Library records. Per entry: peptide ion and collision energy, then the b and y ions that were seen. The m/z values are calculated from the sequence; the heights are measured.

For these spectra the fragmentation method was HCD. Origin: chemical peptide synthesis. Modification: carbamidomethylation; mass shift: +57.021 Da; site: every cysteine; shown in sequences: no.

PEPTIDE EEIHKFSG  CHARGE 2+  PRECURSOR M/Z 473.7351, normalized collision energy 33
{163.071, 66%} y2+
{259.092, 67%} b2+
{288.150, 58%} y5++
{310.140, 8%} y3+
{344.692, 35%} y6++
{372.177, 2%} b3+
{409.214, 12%} y7++
{436.219, 14%} b7++
{438.235, 87%} y4+
{509.235, 12%} b4+
{575.294, 100%} y5+
{637.330, 21%} b5+
{688.378, 25%} y6+
{784.399, 8%} b6+
{817.420, 5%} y7+

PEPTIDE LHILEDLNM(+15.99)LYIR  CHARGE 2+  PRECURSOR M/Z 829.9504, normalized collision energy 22
{175.119, 25%} y1+
{251.150, 100%} b2+
{288.203, 22%} y2+
{364.234, 97%} b3+
{451.266, 25%} y3+
{477.318, 38%} b4+
{564.350, 12%} y4+
{606.361, 31%} b5+
{704.879, 6%} y11++
{711.386, 9%} y5+
{721.388, 16%} b6+
{773.408, 41%} y12++
{825.429, 25%} y6+
{834.472, 22%} b7+
{938.513, 16%} y7+
{1053.540, 31%} y8+
{1095.550, 9%} b9+
{1182.582, 47%} y9+
{1208.634, 25%} b10+
{1295.666, 72%} y10+
{1371.698, 12%} b11+
{1408.750, 62%} y11+
{1484.782, 12%} b12+

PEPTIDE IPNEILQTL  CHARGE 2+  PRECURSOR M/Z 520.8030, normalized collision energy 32
{132.102, 69%} y1+
{211.144, 8%} b2+
{233.150, 66%} y2+
{325.187, 12%} b3+
{454.230, 92%} b4+
{567.314, 100%} b5+
{680.398, 53%} b6+
{808.456, 21%} b7+
{909.504, 12%} b8+

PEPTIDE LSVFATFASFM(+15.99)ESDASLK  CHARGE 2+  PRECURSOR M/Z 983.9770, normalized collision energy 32
{147.113, 22%} y1+
{201.123, 35%} b2+
{260.197, 22%} y2+
{300.192, 37%} b3+
{347.229, 29%} y3+
{418.266, 40%} y4+
{533.293, 19%} y5+
{620.325, 35%} y6+
{749.368, 31%} y7+
{896.403, 38%} y8+
{1043.471, 40%} y9+
{1130.503, 91%} y10+
{1201.541, 100%} y11+
{1348.609, 66%} y12+
{1449.657, 63%} y13+
{1520.694, 43%} y14+

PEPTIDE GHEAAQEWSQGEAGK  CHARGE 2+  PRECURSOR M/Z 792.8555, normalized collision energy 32
{147.113, 7%} y1+
{195.088, 100%} b2+
{204.134, 20%} y2+
{275.171, 25%} y3+
{324.130, 64%} b3+
{395.167, 30%} b4+
{404.214, 4%} y4+
{455.196, 1%} b8++
{461.235, 21%} y5+
{466.204, 25%} b5+
{589.294, 9%} y6+
{591.252, 2%} b11++
{594.263, 14%} b6+
{676.326, 27%} y7+
{723.306, 16%} b7+
{764.345, 7%} y14++
{862.405, 22%} y8+
{909.385, 9%} b8+
{991.448, 18%} y9+
{996.417, 4%} b9+
{1119.506, 15%} y10+
{1124.476, 4%} b10+
{1181.497, 2%} b11+
{1190.544, 21%} y11+
{1261.581, 26%} y12+
{1310.540, 5%} b12+
{1381.577, 3%} b13+
{1390.623, 25%} y13+
{1438.598, 2%} b14+

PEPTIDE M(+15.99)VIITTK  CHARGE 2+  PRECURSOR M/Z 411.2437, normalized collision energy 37
{147.113, 84%} y1+
{247.111, 26%} b2+
{248.160, 87%} y2+
{349.208, 100%} y3+
{360.195, 18%} b3+
{462.292, 45%} y4+
{473.279, 2%} b4+
{575.376, 28%} y5+
{674.445, 2%} y6+

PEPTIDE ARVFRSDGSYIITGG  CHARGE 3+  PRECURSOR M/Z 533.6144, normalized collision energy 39
{133.061, 33%} y2+
{228.146, 3%} b2+
{234.108, 21%} y3+
{315.695, 3%} b5++
{416.725, 32%} b7++
{445.236, 3%} b8++
{488.752, 24%} b9++
{570.283, 100%} b10++
{626.825, 64%} b11++
{683.367, 8%} b12++
{976.496, 1%} b9+
{1139.559, 5%} b10+
{1252.643, 2%} b11+

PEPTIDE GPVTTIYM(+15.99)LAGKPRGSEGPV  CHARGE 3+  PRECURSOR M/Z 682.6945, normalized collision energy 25
{118.086, 1%} y1+
{155.081, 32%} b2+
{215.139, 10%} y2+
{254.150, 19%} b3+
{272.160, 3%} y3+
{355.198, 12%} b4+
{456.245, 2%} b5+
{492.267, 3%} y10++
{527.786, 1%} y11++
{569.329, 3%} b6+
{584.328, 2%} y12++
{657.845, 3%} y13++
{739.377, 25%} y14++
{795.919, 24%} y15++
{798.410, 8%} y8+
{846.443, 45%} y16++
{887.961, 7%} b17++
{896.967, 100%} y17++
{916.472, 25%} b18++
{946.501, 29%} y18++
{983.527, 4%} y10+
{1054.564, 2%} y11+
{1167.648, 1%} y12+